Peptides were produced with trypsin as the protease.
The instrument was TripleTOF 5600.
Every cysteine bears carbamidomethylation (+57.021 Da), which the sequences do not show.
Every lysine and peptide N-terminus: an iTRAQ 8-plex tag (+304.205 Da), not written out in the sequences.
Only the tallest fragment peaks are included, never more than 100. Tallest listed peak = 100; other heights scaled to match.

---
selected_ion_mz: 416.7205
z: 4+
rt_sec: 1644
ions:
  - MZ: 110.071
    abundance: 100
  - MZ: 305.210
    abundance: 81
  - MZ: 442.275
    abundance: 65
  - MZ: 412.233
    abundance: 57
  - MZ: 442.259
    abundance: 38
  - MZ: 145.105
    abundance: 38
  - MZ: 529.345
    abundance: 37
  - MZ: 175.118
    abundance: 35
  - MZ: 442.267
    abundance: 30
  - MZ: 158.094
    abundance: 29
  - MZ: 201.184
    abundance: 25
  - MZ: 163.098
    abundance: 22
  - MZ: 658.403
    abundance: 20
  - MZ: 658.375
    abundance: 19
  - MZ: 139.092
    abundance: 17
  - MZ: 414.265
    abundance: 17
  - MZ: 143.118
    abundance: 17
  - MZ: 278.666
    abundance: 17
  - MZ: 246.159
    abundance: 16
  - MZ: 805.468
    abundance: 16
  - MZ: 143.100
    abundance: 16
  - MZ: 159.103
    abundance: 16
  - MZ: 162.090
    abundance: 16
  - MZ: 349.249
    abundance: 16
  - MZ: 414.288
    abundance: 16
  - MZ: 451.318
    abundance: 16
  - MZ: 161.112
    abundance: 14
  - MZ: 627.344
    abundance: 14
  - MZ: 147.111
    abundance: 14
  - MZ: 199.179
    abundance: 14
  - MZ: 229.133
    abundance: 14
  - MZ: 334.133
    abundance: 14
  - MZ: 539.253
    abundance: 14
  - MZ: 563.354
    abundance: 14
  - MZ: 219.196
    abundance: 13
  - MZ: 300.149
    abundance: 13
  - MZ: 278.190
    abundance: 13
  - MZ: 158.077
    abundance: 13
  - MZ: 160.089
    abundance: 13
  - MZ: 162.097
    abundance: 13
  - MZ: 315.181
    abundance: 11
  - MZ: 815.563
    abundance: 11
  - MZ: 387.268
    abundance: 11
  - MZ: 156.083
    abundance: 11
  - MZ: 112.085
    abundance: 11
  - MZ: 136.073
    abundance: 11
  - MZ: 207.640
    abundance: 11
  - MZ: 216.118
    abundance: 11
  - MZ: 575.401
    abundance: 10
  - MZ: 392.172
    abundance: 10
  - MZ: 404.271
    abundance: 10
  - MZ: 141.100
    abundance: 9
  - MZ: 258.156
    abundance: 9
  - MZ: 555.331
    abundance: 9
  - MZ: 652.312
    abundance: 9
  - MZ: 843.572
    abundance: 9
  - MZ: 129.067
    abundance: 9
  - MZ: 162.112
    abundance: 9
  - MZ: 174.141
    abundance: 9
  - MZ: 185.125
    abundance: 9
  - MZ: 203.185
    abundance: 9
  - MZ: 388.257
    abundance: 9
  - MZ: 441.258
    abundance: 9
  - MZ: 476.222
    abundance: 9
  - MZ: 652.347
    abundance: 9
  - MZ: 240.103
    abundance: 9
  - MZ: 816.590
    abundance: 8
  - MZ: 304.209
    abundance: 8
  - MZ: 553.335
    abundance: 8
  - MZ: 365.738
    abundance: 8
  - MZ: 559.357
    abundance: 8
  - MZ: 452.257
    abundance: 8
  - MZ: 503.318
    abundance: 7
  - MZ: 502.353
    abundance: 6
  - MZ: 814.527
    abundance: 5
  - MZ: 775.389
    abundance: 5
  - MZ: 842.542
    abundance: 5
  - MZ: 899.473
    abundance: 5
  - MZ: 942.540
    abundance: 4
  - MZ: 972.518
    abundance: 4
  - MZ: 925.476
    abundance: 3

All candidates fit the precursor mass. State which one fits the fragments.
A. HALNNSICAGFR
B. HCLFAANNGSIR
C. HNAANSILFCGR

C

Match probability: 0.98
Peaks accounted for: 110.071 -> imm H, 442.275 -> b1, 175.118 -> y1, 158.094 -> y1-NH3, 278.666 -> b2++, 627.344 -> b3, 392.172 -> y3, 652.312 -> y5, 899.473 -> b6